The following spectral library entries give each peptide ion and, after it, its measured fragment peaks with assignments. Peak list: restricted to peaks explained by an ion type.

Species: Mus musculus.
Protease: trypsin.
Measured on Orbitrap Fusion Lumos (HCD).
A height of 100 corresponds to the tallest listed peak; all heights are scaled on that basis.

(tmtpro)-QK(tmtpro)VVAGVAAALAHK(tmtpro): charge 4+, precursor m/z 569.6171
110.071 36 Imm-H
294.694 57 y(2)(2+)
305.215 21 cleaved tag
330.212 16 y(3)(2+)
451.321 100 y(1)
482.826 12 b(3)(2+)
532.361 16 b(4)(2+)
567.879 11 b(5)(2+)
588.380 54 y(2)
596.390 52 b(6)(2+)
645.924 43 b(7)(2+)
659.418 29 y(3)
681.444 49 b(8)(2+)
716.962 52 b(9)(2+)
752.480 59 b(10)(2+)
772.504 9 y(4)
809.024 8 b(11)(2+)
843.538 7 y(5)
844.542 7 b(12)(2+)
Assignment confidence: near certain, 99%

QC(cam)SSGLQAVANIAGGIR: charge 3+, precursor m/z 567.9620
101.071 23 a(1)
175.119 26 y(1)
299.172 13 int GLQ
402.246 23 y(4)
473.283 79 y(5)
502.171 14 b(5)-H2O
520.183 36 b(5)
586.368 23 y(6)
633.266 27 b(6)
700.410 56 y(7)
761.324 12 b(7)
771.448 100 y(8)
815.341 13 b(8)-NH3
832.361 19 b(8)
870.517 30 y(9)
941.552 15 y(10)
Assignment confidence: near certain, 99%

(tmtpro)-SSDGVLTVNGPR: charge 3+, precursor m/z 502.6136
158.092 3 y(1)-NH3
173.129 9 int TV-CO
175.119 5 y(1)
187.144 5 int LT-CO
197.129 4 int LT-H2O
201.123 3 int TV
215.139 5 int LT
255.145 9 y(2)-NH3
272.172 4 y(2)
305.214 7 cleaved tag
312.167 8 y(3)-NH3
329.193 12 y(3)
392.247 8 b(1)
426.210 14 y(4)-NH3
443.236 34 y(4)
461.268 6 b(2)-H2O
479.279 6 b(2)
525.279 2 y(5)-NH3
542.305 33 y(5)
594.306 28 b(3)
626.326 4 y(6)-NH3
643.353 67 y(6)
651.328 100 b(4)
722.402 29 a(5)
732.388 3 b(5)-H2O
738.427 9 y(7)-H2O
750.396 52 b(5)
756.438 44 y(7)
863.482 4 b(6)
946.514 3 b(7)-H2O
Assignment confidence: near certain, 99%